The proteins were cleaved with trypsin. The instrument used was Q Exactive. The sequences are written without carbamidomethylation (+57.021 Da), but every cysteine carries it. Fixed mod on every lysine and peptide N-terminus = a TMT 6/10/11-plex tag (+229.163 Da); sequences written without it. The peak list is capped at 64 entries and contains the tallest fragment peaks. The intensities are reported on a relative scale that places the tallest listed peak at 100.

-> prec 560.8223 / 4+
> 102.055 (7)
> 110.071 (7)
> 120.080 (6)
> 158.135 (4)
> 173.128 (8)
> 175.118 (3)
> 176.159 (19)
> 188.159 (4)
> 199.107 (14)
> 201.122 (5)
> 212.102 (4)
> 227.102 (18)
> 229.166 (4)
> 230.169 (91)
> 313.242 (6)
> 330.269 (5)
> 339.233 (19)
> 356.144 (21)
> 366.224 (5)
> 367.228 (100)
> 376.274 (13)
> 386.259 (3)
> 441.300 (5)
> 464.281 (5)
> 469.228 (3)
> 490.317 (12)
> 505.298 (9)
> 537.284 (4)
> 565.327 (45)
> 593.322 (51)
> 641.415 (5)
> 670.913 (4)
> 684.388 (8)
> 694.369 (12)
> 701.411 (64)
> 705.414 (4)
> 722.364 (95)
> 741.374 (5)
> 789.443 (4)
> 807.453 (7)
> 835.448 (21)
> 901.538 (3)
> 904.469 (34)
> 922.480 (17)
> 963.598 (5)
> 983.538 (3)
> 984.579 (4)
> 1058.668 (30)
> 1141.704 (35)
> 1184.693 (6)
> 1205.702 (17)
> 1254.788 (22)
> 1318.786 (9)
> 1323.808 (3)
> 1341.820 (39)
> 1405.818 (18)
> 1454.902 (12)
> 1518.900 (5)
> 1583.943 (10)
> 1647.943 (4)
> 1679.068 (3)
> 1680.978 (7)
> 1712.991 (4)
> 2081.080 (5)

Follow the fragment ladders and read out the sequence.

The 4+ precursor ion, m/z 560.8223, has neutral mass 2239.260 Da.

y ladder, starting at 19.018 for water plus a proton, read from the C-terminus:
y1 376.274: +357.256 = K(+229.16)
y2 490.317: +114.043 = N
y4 701.411: +211.094 = possibly N + P (order not shown)
y5 1058.668: +357.257 = K(+229.16)
y6 1205.702: +147.034 = M(+15.99)
y7 1318.786: +113.084 = L/I
y8 1405.818: +87.032 = S
y9 1518.900: +113.082 = L/I
y10 1647.943: +129.043 = E
Beyond the last y ion, up to the whole peptide (MH+): 592.32 = an unassigned stretch

b series | from N-terminus | start H+ (1.007):
b1 367.228: +366.221 = H with the terminal +229.16
b2 464.281: +97.053 = P
b3 593.322: +129.041 = E
b4 722.364: +129.042 = E
b5 835.448: +113.084 = L/I
b6 922.480: +87.032 = S

Together the steps give HPEELSLM[+15.9949]K[211.094 Da]NK, with each open stretch written as its mass. Each L may be isoleucine.

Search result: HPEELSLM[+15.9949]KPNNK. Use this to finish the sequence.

211.094: PN, 211.096 by calculation
The peptide's calculated mass is 2239.260 Da.

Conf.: almost certain, 99%
Peak assignments: 102.06 Imm-E, 110.07 Imm-H, 173.13 int(LS-28), 199.11 int(PE-28), 201.12 int(LS), 212.10 int(PN), 227.10 int(PE), 230.17 cleaved tag, 339.23 a(1), 356.14 int(PEE), 367.23 b(1), 376.27 y(1), 464.28 b(2), 469.23 int(PEEL), 490.32 y(2), 505.30 int(M[+15.9949]K), 565.33 a(3), 593.32 b(3), 684.39 y(4)-17, 694.37 a(4), 701.41 y(4), 705.41 int(SLM[+15.9949]K), 722.36 b(4), 807.45 a(5), 835.45 b(5), 904.47 b(6)-18, 922.48 b(6), 1058.67 y(5), 1141.70 y(6)-64, 1205.70 y(6), 1254.79 y(7)-64, 1318.79 y(7), 1341.82 y(8)-64, 1405.82 y(8), 1454.90 y(9)-64, 1518.90 y(9), 1583.94 y(10)-64, 1647.94 y(10), 1712.99 y(11)-64